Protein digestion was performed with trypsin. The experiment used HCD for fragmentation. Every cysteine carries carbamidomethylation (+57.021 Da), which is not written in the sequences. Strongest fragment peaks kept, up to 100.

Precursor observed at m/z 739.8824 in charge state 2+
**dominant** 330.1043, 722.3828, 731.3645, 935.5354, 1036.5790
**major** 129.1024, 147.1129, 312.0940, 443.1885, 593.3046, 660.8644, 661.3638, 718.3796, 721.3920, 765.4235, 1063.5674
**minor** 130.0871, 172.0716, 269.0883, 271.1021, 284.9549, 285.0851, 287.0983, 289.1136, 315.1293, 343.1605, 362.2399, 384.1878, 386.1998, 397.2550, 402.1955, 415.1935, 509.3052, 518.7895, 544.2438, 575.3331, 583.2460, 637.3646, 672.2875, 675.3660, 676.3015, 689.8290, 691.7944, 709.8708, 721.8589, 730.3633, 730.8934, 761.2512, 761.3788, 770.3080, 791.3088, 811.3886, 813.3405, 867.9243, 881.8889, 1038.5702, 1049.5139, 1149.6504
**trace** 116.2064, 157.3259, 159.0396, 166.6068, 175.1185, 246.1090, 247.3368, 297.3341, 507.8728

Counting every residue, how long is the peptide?
The peptide is 13 residues long.

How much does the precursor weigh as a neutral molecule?
By the relation M = (m/z − 1.00728) × 2, M is 1477.750 Da.

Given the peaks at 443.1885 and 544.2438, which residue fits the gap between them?
That is a gap of 101.0553, so it matches threonine (T) (residue mass 101.0477).

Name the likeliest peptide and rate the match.
(+43.01)-DGNITGIQQFSKK
Certainty: 99%

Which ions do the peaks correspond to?
y_1-H2O (129.1024); y_1-NH3 (130.0871); y_1 (147.1129); b_1 (159.0396); internal-GN (172.0716); b_3-H2O (312.0940); b_3 (330.1043); y_3 (362.2399); internal-GNIT (386.1998); a_4 (415.1935); b_4 (443.1885); y_4 (509.3052); y_9²⁺ (518.7895); b_5 (544.2438); y_10²⁺ (575.3331); b_6-H2O (583.2460); y_5 (637.3646); y_12²⁺ (660.8644); y_12²⁺ isotope (661.3638); precursor-NH3²⁺ (731.3645); y_6 (765.4235); y_8 (935.5354); y_9 (1036.5790); y_10 (1149.6504)

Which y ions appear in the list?
y1, y3, y4, y5, y6, y8, y9, y10 and y12.

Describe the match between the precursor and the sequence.
Calculated m/z: 739.8835; error: -1.5 ppm.

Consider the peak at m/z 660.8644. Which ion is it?
m/z 660.8644 is due to y_12²⁺, that is, the last 12 residues (GNITGIQQFSKK), charge 2+.

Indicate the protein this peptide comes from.
Chromodomain-helicase-DNA-binding protein 8 (CHD8, Q9HCK8), residues 1289 to 1301.